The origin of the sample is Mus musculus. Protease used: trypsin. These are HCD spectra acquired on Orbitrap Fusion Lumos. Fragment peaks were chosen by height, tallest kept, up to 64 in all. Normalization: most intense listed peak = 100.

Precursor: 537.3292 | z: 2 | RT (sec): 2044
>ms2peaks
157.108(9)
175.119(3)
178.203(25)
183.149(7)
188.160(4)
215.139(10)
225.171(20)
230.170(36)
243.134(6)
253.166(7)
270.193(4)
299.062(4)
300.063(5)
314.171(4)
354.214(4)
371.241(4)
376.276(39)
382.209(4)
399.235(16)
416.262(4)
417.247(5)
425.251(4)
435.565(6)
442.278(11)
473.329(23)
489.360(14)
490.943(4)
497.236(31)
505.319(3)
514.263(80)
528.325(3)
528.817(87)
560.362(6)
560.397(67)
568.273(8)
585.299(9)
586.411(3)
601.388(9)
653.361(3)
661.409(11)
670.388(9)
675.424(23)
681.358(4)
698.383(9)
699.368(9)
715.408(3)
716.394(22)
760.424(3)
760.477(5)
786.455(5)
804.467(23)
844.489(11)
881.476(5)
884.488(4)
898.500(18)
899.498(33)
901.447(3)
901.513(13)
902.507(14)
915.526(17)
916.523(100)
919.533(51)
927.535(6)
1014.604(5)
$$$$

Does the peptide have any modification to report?
Yes, as follows: a TMT 6/10/11-plex tag on K7.

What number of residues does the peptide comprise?
The peptide is 7 residues long.

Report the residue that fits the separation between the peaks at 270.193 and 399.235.
The gap equals 129.042 and corresponds to glutamate (E), which has a residue mass of 129.043.

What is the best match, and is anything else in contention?
RLEDALK[TMT6plex] (high)

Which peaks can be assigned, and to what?
528.82 precursor-NH3^2+ | 514.26 b4 | 560.40 y3 | 376.28 y1 | 230.17 tag ion | 497.24 b4-NH3 | 675.42 y4 | 804.47 y5 | 399.24 b3 | 489.36 y2 | 215.14 int. LE-CO | 670.39 a6 | 698.38 b6 | 585.30 b5 | 568.27 b5-NH3 | 253.17 b2-NH3 | 243.13 int. LE | 786.46 y5-H2O | 681.36 b6-NH3 | 382.21 b3-NH3 | 270.19 b2 | 371.24 a3 | 528.33 precursor-H2O^2+

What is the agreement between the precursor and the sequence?
theoretical_mz=537.3295; error=-0.5 ppm.

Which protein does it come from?
Transmembrane protein 214 (Tmem214, Q8BM55), residues 110 to 116.